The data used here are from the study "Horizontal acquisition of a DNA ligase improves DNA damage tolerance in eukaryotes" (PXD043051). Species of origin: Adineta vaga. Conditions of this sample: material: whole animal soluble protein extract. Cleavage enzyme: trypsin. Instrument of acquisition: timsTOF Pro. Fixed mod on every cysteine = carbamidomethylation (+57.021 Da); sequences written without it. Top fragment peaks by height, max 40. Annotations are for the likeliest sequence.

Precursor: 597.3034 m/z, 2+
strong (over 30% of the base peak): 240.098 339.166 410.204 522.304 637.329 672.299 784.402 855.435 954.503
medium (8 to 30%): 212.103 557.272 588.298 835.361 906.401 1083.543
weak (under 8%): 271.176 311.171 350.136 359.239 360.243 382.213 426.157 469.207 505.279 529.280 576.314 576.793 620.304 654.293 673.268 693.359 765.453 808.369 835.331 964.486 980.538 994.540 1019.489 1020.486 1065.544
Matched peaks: 359.239 y3+ | 522.304 y4+ | 637.329 y5+ | 784.402 y6+ | 855.435 y7+ | 954.503 y8+ | 1065.544 y9+ | 240.098 b2+ | 339.166 b3+ | 410.204 b4+ | 557.272 b5+ | 672.299 b6+ | 835.361 b7+ | 906.401 b8+ | 1019.489 b9+ | 271.176 y2-NH3+ | 505.279 y4-NH3+ | 620.304 y5-NH3+ | 654.293 b6-H2O+ | 212.103 a2+ | 311.171 a3+ | 529.280 a5+ | 588.298 parent-H2O++ | 350.136 int(DYA) | 1020.486 b9+ isotope
Possible identities:
1) QE[-18.0106]VAFDYALR: more likely than not
Measured neutral mass: 1192.592 Da